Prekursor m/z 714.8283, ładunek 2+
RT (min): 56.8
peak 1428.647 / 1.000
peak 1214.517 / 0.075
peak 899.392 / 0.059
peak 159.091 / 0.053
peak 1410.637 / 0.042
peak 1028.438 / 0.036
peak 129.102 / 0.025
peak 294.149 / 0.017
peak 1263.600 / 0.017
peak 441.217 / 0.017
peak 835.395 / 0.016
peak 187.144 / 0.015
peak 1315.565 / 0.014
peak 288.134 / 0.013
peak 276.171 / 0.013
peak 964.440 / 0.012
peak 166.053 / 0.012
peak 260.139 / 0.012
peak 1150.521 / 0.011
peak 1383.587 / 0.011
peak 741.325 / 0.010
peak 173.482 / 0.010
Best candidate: ITWEGTNGEFKM(ox)
How sure: firm, 99%
Chemical formula: C63H93N15O21S
Explained intensity: 92%
Bond coverage: 8 of 11
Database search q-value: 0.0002
Explained peaks: precursor = 1428.647, y10 = 1214.517, y8 = 899.392, immonium W = 159.091, y9 = 1028.438, y2 = 294.149, b11 = 1263.600, y3 = 441.217, y8-CH4SO = 835.395, a2 = 187.144, y11 = 1315.565, y9-CH4SO = 964.440, y1 = 166.053, y10-CH4SO = 1150.521, y6 = 741.325

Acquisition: The sample originates from Homo sapiens. Sample details: run type: fraction series; strain: SK-N-MC expressing HLA-A*02:01; material: cells; health: Ewing sarcoma; treatment: untreated; extract: HLA class I peptides (bb7.2 immunoprecipitation); fraction: 4. No enzymatic digestion preceded the measurement of these peptides. Tandem mass spectra were obtained on Orbitrap Fusion.